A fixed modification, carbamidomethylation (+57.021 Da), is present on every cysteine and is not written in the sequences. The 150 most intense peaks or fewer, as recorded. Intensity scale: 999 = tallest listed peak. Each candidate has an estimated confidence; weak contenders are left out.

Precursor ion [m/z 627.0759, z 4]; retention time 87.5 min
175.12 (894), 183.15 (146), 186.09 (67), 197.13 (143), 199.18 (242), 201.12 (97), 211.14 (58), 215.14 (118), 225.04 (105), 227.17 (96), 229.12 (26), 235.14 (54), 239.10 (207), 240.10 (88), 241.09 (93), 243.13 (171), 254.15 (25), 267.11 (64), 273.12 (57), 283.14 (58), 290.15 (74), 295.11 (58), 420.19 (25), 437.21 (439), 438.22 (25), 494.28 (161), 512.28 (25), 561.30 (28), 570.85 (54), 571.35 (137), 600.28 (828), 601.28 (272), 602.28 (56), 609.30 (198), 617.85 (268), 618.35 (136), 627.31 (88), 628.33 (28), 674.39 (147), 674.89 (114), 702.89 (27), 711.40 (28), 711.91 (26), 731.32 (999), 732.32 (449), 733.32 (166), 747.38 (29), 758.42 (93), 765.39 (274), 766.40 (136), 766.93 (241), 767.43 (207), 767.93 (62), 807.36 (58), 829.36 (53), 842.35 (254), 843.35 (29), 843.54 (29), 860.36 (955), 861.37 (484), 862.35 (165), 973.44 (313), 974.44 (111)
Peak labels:
175.12	y1 +R
290.15	y2 +D
437.21	y3 +F
600.28	y4 +Y
731.32	y5 +M
860.36	y6 +E
973.44	y7 +I
494.28	b4
609.30	b5 +N(deam)
765.39	b7 +GV
561.30	b10++ +KVE
617.85	b11++ +L
674.39	b12++ +L
702.89	b13++ +G
766.93	b14++ +Q
273.12	y2-NH3
420.19	y3-NH3
842.35	y6-H2O
211.14	b2-NH3
747.38	b7-H2O
758.42	b14-NH3++
186.09	int GQ
199.18	int LL-CO
201.12	int VE-CO
215.14	int EL-CO
227.17	int LL
229.12	int VE
243.13	int EL
438.22	y3 iso1
601.28	y4 iso1
602.28	y4 iso2
618.35	b11++ iso1
674.89	b12++ iso1
732.32	y5 iso1
733.32	y5 iso2
766.40	b7 iso1
767.43	b14++ iso1
767.93	b14++ iso2
843.35	y6-H2O iso1
861.37	y6 iso1
974.44	y7 iso1
Interpretation: KVEHN(deam)GVKVELLGQIEMYFDR
Reliability: high
Modifications: deamidation on N5 | Matched intensity: 84% | Order not shown by the fragments: K1-H4, G6-V7, K8-E10

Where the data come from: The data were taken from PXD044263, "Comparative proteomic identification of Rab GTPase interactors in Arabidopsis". Sample: Arabidopsis thaliana. Sample details: strain: Col-0; material: roots; treatment: naphthyl acetic acid; dose: 5 µM; time: 3 days after treatment (17 days growth); medium: 0.3x Murashige and Skoog, 1% sucrose, liquid; extract: anti-GFP co-immunoprecipitation of crosslinked microsomes. Digest: trypsin. MS/MS acquired on Q Exactive.